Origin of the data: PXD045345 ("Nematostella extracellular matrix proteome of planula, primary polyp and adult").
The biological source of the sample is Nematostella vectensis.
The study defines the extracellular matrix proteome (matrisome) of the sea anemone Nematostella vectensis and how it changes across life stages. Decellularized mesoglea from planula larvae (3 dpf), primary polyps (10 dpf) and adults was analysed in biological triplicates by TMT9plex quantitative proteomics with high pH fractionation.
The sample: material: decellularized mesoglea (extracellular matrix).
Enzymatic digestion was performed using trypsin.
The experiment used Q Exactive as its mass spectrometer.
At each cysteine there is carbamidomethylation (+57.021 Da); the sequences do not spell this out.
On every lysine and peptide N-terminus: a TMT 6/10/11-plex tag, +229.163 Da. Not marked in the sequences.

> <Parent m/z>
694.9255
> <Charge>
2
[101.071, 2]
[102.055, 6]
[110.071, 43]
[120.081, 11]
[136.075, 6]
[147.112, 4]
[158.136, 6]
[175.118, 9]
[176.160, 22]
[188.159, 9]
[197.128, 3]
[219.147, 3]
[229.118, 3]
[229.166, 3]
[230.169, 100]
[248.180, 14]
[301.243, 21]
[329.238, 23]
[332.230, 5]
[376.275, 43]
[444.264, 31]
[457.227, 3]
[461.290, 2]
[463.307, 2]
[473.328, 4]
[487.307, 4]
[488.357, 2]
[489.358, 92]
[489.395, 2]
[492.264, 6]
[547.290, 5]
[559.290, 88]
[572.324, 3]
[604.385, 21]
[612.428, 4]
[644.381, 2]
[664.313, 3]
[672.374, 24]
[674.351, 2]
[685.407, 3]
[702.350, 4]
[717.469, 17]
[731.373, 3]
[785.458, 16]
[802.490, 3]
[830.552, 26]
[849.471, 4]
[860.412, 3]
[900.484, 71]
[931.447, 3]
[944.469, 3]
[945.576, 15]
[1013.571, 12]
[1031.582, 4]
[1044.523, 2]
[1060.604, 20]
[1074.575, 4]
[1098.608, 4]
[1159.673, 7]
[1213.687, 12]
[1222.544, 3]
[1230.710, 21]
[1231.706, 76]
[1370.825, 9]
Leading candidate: VDDILDLK (secure)
Precursor error: +2.6 ppm
Share of listed intensity explained: 64%
Backbone bonds with an ion: 7 of 7
Neutral mass: 1387.836 Da
Peak identities:
| m/z | ion |
|---|---|
| 230.169 | intact tag |
| 489.358 | y2 |
| 559.290 | b3 |
| 900.484 | b6 |
| 376.275 | y1 |
| 444.264 | b2 |
| 830.552 | y5 |
| 672.374 | b4 |
| 329.238 | b1 |
| 301.243 | a1 |
| 604.385 | y3 |
| 1060.604 | y7 |
| 717.469 | y4 |
| 785.458 | b5 |
| 945.576 | y6 |
| 1013.571 | b7 |
| 229.118 | int. DI |
| 457.227 | int. DDIL |
| 644.381 | a4 |